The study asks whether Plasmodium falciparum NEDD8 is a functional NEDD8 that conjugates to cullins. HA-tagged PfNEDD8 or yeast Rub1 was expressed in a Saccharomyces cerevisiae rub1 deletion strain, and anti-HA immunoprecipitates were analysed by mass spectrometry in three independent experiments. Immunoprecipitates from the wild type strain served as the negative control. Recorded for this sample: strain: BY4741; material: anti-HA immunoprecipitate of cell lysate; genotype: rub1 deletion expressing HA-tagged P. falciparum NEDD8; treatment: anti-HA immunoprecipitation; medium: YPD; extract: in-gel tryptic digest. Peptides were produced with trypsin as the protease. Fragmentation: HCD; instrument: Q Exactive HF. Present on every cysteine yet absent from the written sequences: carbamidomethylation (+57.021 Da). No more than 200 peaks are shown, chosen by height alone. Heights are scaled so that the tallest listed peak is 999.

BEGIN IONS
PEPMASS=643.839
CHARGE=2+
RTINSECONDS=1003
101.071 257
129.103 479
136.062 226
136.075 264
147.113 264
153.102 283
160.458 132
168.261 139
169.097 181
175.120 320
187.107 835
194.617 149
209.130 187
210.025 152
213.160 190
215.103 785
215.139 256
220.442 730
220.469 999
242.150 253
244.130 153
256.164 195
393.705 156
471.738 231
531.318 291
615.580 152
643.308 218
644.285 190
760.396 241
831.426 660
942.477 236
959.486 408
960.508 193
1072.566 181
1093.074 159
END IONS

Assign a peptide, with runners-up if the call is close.
DVIQANDDRLK
P(correct): 99%

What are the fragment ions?
| m/z | ion |
|---|---|
| 101.071 | Imm-Q |
| 129.103 | y1-H2O |
| 147.113 | y1 |
| 187.107 | a2 |
| 215.103 | b2 |
| 471.738 | y8-NH3 2+ |
| 531.318 | y4 |
| 760.396 | y6 |
| 831.426 | y7 |
| 942.477 | y8-NH3 |
| 959.486 | y8 |
| 1072.566 | y9 |

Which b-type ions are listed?
b2.

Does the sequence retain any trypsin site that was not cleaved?
1: after R9.